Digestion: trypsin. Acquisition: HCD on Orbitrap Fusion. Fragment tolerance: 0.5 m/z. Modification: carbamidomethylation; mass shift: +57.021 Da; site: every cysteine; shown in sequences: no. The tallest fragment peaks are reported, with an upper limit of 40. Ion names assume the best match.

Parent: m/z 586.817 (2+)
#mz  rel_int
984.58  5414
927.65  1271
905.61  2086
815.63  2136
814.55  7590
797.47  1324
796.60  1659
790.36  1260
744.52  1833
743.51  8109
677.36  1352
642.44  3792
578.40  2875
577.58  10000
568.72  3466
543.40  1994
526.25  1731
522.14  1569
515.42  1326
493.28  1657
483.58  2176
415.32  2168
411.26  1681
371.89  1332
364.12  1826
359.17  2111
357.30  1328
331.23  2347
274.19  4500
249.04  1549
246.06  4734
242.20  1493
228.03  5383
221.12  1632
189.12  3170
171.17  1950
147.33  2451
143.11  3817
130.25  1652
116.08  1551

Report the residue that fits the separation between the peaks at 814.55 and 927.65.
It works out to 113.10, which fits leucine or isoleucine (L/I) (residue mass 113.08).

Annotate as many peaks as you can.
{"p-H2O++": 577.58, "y(7)": 743.51, "y(8)": 814.55, "y(10)": 984.58, "b(3)": 246.06, "y(6)": 642.44, "b(2)": 189.12, "y(1)": 147.33, "a(4)": 331.23, "y(4)": 415.32, "y(8) 13C": 815.63, "b(4)": 359.17, "y(5)": 543.40, "b(2)-H2O": 171.17, "y(7) 13C": 744.52, "y(5)-NH3": 526.25, "y(8)-H2O": 796.60, "y(1)-NH3": 130.25, "y(9)": 927.65}

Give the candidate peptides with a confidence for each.
STGLATVQNGPK (confident)